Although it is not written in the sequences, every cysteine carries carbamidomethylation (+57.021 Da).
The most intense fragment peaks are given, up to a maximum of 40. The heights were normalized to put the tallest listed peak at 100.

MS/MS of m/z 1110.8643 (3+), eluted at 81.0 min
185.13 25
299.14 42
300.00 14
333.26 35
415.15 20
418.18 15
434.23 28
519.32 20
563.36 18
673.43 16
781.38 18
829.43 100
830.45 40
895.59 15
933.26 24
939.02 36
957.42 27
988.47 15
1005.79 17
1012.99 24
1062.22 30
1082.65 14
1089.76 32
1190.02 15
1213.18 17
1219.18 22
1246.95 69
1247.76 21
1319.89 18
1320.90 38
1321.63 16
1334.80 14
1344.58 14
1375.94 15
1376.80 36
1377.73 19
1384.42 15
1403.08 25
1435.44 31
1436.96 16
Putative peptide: LANYTQM(ox)GGGVVVFSLDGKGPYDDPNVGEWK as its M+1 isotope (confidence 0.55); LANYTQM(ox)GGGVVVFSLDGKGPYDDPN(deam)VGEWK (confidence 0.05); something else (confidence 0.40)
The 1 Da shift has two readings: isotope or deamidation.
Peaks accounted for, assuming the first: [(829.43, "y7"), (1246.95, "y24++"), (299.14, "b3"), (830.45, "y7 isotope"), (939.02, "y17++"), (1376.80, "y12"), (333.26, "y2"), (1062.22, "y19++"), (434.23, "a4"), (185.13, "b2"), (519.32, "y4"), (415.15, "y7++"), (1377.73, "y12 isotope"), (1319.89, "y11 or y25++"), (563.36, "b5"), (781.38, "y14++"), (673.43, "b6-H2O"), (1190.02, "y22++"), (1384.42, "y26++"), (895.59, "y16++ or b8")]

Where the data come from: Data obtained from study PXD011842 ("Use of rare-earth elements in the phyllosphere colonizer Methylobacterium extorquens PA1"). Organism of origin: Methylorubrum extorquens PA1. Sample details: strain: PA1; material: bacterial cells. Digestion of the proteins employed trypsin. Instrument = Orbitrap Fusion; fragmentation = HCD. MS2 resolution: low (0.5 m/z tolerance).